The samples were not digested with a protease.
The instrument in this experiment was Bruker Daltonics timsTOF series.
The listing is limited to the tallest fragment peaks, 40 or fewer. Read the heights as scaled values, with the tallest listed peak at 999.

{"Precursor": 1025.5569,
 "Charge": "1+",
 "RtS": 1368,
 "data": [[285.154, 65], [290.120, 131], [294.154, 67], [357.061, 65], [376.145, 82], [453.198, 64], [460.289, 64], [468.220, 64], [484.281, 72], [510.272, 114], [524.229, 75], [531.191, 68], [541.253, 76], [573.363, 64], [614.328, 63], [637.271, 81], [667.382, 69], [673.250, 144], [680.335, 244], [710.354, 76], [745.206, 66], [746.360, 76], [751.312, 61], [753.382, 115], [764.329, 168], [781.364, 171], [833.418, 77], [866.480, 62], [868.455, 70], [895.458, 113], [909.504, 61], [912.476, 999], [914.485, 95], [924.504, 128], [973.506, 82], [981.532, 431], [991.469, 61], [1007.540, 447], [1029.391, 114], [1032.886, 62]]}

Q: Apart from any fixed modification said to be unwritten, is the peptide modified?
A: The answer is no.

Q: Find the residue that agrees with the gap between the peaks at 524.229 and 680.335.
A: Measured gap 156.106 versus residue mass 156.101: a match to arginine (R).

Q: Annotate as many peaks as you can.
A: 1007.540 is precursor-H2O, 680.335 is b6, 781.364 is b7, 764.329 is b7-NH3, 924.504 is y8, 753.382 is a7, 524.229 is b5, 453.198 is b4, 573.363 is y5

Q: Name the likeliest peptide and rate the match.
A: TYTSARTLL
Conf.: very strong
Runners-up: -

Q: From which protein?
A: DNA replication licensing factor MCM7 (MCM7, P33993), residues 599 to 607.

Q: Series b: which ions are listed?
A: b4, b5, b6 and b7.